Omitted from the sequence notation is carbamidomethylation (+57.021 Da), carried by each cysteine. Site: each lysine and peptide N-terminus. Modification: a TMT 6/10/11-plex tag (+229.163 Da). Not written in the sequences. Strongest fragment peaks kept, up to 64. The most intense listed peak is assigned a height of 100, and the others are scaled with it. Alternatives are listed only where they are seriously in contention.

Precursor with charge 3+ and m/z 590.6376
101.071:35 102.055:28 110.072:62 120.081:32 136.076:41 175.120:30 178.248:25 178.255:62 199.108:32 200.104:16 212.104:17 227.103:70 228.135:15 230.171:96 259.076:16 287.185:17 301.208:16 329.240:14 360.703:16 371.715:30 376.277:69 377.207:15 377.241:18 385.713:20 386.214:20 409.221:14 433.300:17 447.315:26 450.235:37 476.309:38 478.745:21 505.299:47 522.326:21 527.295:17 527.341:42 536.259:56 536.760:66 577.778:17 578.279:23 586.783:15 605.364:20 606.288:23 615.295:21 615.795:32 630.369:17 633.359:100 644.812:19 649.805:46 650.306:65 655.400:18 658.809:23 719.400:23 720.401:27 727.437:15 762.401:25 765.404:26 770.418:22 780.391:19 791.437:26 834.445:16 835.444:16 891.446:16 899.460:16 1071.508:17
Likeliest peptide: AFGQEEVEIESFR
Match confidence: 0.99
Other contenders: none found
Mods: only the fixed ones; Formula: C76[13C]4H121N18[15N]O26; Monoisotopic mass: 1768.8835 Da; Explained intensity: 25%; Bonds covered: 8 of 12; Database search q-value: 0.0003; Organism: Desulfitobacterium hafniense; Observed mass: 1768.891 Da; Residues whose order the peaks leave open: F2-G3, E8-E10, S11-F12
Peak identities:
- y1, 175.120
- y3, 409.221
- y6, 780.391
- b1, 301.208
- b3, 505.299
- b4, 633.359
- b5, 762.401
- b6, 891.446
- a4, 605.364
- immonium Q, 101.071
- immonium E, 102.055
- immonium F, 120.081
- tag ion, 230.171

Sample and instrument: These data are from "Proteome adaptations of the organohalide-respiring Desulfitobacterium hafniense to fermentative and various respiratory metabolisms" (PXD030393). organism=Desulfitobacterium hafniense DCB-2. Sample details: strain: DCB-2; material: cells; extract: OFF-Gel peptide fraction; fraction: 01. Cleavage enzyme: trypsin. Acquisition details: instrument Orbitrap Fusion Lumos, fragmentation HCD.